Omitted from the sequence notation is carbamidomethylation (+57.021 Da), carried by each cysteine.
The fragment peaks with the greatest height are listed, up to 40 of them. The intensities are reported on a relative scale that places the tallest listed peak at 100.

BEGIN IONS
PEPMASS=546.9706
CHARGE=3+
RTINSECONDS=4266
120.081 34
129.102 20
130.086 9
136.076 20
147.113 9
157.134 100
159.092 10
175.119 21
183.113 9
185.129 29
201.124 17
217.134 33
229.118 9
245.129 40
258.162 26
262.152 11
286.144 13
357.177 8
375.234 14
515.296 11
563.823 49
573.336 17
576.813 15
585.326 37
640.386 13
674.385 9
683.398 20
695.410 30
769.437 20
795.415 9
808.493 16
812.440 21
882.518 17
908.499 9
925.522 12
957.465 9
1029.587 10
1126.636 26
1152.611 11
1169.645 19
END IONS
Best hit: unknown

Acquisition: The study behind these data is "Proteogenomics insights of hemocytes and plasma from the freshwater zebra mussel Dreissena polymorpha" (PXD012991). Species sampled: Dreissena polymorpha. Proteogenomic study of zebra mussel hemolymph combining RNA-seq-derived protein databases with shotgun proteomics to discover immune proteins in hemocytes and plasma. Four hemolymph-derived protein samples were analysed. The proteins had been digested by trypsin. Data acquired on Q Exactive.